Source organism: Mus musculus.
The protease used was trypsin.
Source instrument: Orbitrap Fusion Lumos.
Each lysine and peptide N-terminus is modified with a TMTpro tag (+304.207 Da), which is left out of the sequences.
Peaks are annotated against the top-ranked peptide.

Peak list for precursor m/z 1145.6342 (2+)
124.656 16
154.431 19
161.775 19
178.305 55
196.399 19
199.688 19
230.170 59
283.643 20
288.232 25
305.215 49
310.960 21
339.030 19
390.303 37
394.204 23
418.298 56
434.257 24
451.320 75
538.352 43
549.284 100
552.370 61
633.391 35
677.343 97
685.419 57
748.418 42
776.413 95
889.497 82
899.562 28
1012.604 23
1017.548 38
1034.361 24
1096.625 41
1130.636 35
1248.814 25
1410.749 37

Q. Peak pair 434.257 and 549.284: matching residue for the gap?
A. The gap equals 115.027 and corresponds to aspartate (D), which has a residue mass of 115.027.

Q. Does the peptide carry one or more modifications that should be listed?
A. Yes, the peptide carries oxidation on M8.

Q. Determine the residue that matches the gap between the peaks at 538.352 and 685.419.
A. Measured gap 147.067 versus residue mass 147.068: a match to phenylalanine (F).

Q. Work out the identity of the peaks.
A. 451.320 y1+, 538.352 y2+, 685.419 y3+, 434.257 b1+, 549.284 b2+, 677.343 b3+, 776.413 b4+, 889.497 b5+, 1017.548 b6+, 1130.636 b7+, 1096.625 y7-CH4SO+, 748.418 a4+, 305.215 tag ion

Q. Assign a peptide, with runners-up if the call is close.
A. EDQVIQLM[Oxidation]NTIFSK (0.99)

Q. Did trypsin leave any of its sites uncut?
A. No site was missed.

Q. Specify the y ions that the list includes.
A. y1, y2 and y3.

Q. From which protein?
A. Dolichyl-diphosphooligosaccharide--protein glycosyltransferase subunit 2 (Rpn2, Q9DBG6), residues 230 to 243.

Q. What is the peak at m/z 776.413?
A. m/z 776.413 is b4+: the first 4 residues (EDQV), charge 1+.